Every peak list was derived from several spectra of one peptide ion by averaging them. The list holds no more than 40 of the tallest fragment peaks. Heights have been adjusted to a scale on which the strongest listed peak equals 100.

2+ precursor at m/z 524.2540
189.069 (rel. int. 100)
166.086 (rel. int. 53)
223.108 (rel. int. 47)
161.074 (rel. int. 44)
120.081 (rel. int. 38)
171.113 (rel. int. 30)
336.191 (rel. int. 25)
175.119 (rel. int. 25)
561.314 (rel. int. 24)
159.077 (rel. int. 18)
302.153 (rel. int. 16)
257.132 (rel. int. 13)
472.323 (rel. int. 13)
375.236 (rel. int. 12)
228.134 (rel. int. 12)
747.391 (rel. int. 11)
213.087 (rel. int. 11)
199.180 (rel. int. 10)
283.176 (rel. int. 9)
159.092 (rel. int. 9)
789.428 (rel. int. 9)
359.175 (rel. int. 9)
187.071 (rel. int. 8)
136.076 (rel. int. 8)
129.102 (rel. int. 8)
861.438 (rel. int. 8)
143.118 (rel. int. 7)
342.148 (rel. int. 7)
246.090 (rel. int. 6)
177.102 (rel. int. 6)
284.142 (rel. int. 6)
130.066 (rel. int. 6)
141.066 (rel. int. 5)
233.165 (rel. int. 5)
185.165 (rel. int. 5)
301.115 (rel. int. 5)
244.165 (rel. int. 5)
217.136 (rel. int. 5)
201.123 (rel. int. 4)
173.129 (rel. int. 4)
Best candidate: DANWWSLR
How sure: firm, 99%
Modifications: none | Monoisotopic mass: 1046.4934 Da | Explained intensity: 19% | Bonds covered: 5 of 7
Peak identities:
| m/z | ion |
|---|---|
| 159.077 | a2 |
| 159.092 | imm W |
| 175.119 | y1 |
| 187.071 | b2 |
| 301.115 | b3 |
| 375.236 | y3 |
| 561.314 | y4 |
| 747.391 | y5 |
| 861.438 | y6 |

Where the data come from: The sample originates from Escherichia coli. Fragmentation mode: HCD.